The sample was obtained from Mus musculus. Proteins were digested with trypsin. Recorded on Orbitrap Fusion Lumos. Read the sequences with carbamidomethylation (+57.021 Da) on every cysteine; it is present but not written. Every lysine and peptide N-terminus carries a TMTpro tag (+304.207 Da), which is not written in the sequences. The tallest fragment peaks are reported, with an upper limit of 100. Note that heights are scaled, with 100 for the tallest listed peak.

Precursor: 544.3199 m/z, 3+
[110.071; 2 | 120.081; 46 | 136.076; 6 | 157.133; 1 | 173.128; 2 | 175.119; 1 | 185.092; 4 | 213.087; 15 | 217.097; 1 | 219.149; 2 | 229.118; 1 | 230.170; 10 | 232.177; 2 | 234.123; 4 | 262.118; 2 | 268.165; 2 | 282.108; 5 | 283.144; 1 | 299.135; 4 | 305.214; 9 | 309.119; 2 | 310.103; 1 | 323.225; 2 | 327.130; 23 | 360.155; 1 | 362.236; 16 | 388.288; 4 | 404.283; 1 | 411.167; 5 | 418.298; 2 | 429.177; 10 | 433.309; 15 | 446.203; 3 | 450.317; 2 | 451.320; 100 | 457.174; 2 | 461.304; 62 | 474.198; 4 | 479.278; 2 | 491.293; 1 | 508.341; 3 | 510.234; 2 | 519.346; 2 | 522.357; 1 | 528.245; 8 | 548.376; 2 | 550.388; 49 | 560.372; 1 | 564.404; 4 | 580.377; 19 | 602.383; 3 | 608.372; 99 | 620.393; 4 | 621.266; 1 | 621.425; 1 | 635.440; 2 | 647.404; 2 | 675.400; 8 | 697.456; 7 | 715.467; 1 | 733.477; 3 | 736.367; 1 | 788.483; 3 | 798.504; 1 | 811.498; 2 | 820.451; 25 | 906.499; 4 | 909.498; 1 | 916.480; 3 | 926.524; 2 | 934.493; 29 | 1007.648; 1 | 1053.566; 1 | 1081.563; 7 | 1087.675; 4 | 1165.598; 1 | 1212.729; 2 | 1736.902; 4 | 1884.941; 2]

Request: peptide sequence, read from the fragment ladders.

Precursor m/z 544.3199, charge 3+, neutral mass 1629.938 Da.

y series (read from the C-terminus; start 19.018, water plus a proton):
y1 451.320: +432.302 = K(+304.21)
y2 550.388: +99.068 = V
y3 697.456: +147.068 = F
y4 811.498: +114.042 = N
y5 926.524: +115.026 = D
The last y ion falls 704.42 short of MH+, which corresponds to a gap of unknown composition

In the b series, reading runs from the N-terminus and begins at a proton (1.007):
b1 362.236: +361.229 = G with the terminal +304.21
b2 461.304: +99.068 = V
b3 608.372: +147.068 = F
b5 820.451: +212.079 = a gap that may be D + P (this step gives no order)
b6 934.493: +114.042 = N
b7 1081.563: +147.070 = F
Last b ion to MH+ minus water: 531.37 = a gap that may be K(+304.21) + V (this step gives no order)

Across the two ladders, b 608.372 to the complement of y 926.524: 97.06 = P

The matched peptide is GVFPDNFVK, calculated mass 1629.938 Da.

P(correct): 99%
Labelled peaks: immonium F (120.08), int PD-CO (185.09), int PD (213.09), int NF-CO (234.12), int NF (262.12), whole tag (305.21), int PDN (327.13), int FPD (360.16), b1+ (362.24), a2+ (433.31), y1+ (451.32), b2+ (461.30), int FPDN (474.20), y2+ (550.39), a3+ (580.38), b3+ (608.37), y3+ (697.46), y4+ (811.50), b5+ (820.45), a6+ (906.50), y5-NH3+ (909.50), b6-H2O+ (916.48), y5+ (926.52), b6+ (934.49), a7+ (1053.57), b7+ (1081.56)